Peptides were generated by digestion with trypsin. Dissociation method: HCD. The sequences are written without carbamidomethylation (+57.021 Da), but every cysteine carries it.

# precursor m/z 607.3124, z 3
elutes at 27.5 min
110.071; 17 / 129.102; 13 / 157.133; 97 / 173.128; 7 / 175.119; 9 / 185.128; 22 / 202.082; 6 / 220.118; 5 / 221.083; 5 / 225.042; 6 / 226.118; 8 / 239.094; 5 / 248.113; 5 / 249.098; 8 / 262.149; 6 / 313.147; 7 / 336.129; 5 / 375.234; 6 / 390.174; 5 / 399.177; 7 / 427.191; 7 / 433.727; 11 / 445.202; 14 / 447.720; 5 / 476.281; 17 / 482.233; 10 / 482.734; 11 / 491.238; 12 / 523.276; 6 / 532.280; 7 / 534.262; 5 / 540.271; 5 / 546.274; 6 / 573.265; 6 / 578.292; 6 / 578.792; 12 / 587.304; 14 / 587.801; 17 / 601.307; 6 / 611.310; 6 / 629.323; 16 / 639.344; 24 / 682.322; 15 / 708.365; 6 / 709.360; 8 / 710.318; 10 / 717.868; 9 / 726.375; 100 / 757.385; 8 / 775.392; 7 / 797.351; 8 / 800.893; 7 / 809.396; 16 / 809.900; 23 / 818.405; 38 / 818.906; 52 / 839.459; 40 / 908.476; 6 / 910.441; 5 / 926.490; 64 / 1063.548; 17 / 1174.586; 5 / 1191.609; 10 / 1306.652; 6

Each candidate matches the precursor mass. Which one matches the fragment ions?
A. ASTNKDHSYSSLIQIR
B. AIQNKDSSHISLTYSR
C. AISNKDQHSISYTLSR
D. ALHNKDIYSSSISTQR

AISNKDQHSISYTLSR, choice C. b and y ions matched: 1 for A, 11 for B, 18 for C and 3 for D.

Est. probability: 0.99
Peak identities:
110.071 → imm H
157.133 → a2
175.119 → y1
185.128 → b2
202.082 → int. SN
262.149 → y2
375.234 → y3
445.202 → int. SNKD
447.720 → b8++
476.281 → y4
482.233 → b9-H2O++
482.734 → b9-H2O++ iso1
491.238 → b9++
523.276 → y9-H2O++
532.280 → y9++
587.304 → y10-H2O++
587.801 → y10-H2O++ iso1
601.307 → prec-H2O+++
611.310 → b6-H2O
629.323 → b6
639.344 → y5
708.365 → y6-H2O
717.868 → y12++
726.375 → y6
757.385 → b7
809.396 → y14-H2O++
809.900 → y14-H2O++ iso1
818.405 → y14++
818.906 → y14++ iso1
839.459 → y7
908.476 → y8-H2O
926.490 → y8
1063.548 → y9
1174.586 → y10-NH3
1191.609 → y10